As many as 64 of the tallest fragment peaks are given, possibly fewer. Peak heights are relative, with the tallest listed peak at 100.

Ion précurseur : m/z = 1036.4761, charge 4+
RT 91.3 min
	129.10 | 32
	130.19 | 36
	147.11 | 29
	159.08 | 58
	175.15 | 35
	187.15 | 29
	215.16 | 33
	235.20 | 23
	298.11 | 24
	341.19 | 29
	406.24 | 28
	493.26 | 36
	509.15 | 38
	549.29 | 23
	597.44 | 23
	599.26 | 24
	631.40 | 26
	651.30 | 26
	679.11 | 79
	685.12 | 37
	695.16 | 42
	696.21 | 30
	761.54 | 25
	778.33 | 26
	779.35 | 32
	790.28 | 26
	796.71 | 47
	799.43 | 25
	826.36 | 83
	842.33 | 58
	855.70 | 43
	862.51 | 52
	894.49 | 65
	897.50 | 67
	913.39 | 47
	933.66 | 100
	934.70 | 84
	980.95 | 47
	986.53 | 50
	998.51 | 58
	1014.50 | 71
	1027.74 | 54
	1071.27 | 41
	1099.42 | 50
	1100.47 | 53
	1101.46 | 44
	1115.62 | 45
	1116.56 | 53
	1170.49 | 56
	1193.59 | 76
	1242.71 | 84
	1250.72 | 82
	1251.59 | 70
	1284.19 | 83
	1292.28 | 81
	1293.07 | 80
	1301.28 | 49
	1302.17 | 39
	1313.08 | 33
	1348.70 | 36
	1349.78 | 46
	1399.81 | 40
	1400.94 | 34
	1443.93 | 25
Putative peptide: IGEVHDGAATMDWM[+15.9949]EQEQERGITITSAATTAFWSGMAK (confidence 0.55); alternatively IGEVHDGAATM[+15.9949]DWMEQEQERGITITSAATTAFWSGMAK (confidence 0.30)
Observed mass: 4141.875 Da
Peak labels for the leading candidate: y1-H2O+ = 129.10 | y1+ = 147.11 | immonium W = 159.08 | y4+ = 406.24 | y5+ = 493.26 | b12++ = 599.26 | b6+ = 651.30 | y6+ = 679.11 | b8+ = 779.35 | y7+ = 826.36 | b16++ = 894.49 | y8+ = 897.50 | y9+ = 998.51 | y10+ = 1099.42 | y11+ = 1170.49 | y23++ = 1242.71 | b22++ = 1250.72 | b23++ = 1301.28

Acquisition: Digestion was done with trypsin. For these measurements the instrument was Orbitrap Fusion and fragmentation was done by HCD. Fragment tolerance: 0.5 m/z.